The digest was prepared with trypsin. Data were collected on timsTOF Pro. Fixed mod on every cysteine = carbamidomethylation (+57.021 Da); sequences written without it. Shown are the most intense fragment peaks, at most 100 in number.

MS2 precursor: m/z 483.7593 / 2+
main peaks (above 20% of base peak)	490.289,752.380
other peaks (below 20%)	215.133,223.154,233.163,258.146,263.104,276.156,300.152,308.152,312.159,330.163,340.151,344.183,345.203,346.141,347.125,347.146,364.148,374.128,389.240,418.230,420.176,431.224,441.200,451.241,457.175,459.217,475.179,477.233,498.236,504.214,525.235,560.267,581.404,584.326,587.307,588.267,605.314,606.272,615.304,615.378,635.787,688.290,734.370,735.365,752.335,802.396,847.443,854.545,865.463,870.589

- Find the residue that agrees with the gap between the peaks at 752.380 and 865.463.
  Gap of 113.083 observed, consistent with residue mass 113.084 for leucine or isoleucine (L/I).

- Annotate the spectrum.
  [(752.38, "y6"), (490.29, "y4"), (605.31, "y5"), (477.23, "b4"), (389.24, "y3"), (364.15, "internal FDT"), (344.18, "internal TLE"), (865.46, "y7"), (735.37, "y6-17"), (276.16, "y2"), (734.37, "y6-18"), (459.22, "b4-18"), (258.15, "y2-18"), (346.14, "internal FDT-18"), (263.10, "internal FD"), (587.31, "y5-18"), (560.27, "b5-18"), (847.44, "y7-18"), (802.40, "b7-18")]

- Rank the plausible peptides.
  TLFDTLEK
Probability: 99%

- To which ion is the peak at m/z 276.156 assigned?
  m/z 276.156 is identified as y2, representing the last 2 residues (EK), charge 1+.

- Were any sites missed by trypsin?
  There are none.

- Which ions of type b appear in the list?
  b4.